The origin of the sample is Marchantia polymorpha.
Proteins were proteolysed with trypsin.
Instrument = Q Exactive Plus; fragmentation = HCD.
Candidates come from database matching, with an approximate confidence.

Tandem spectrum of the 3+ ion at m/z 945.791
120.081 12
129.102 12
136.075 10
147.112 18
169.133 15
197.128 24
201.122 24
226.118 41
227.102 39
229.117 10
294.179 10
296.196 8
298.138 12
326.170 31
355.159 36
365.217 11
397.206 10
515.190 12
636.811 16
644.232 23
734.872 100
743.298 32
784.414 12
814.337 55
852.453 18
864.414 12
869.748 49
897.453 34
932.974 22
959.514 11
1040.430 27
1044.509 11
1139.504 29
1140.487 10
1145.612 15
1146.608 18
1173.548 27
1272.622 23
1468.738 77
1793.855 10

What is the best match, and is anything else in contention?
1. EVPQEC[+57.0215]EVAPEVPVVEDANHLEAFK - 99%

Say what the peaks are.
{"y_13++": 734.872, "y_13": 1468.738, "y_23+++": 869.748, "int. PQ": 226.118, "int. PE": 227.102, "int. PQE": 355.159, "y_16++": 897.453, "b_6": 743.298, "b_3": 326.170, "b_10": 1139.504, "y_10": 1173.548, "a_2": 201.122, "int. VP": 197.128, "int. PQEC[+57.0215]E": 644.232, "y_11": 1272.622, "y_17++": 932.974, "y_1": 147.112, "y_11++": 636.811, "int. VP-CO": 169.133, "y_14++": 784.414, "int. PQEC[+57.0215]": 515.190, "y_1-H2O": 129.102, "immonium F": 120.081, "int. APE": 298.138, "y_9": 1044.509, "y_3": 365.217, "b_2": 229.117, "int. EVAP": 397.206, "y_2": 294.179, "int. VPV": 296.196}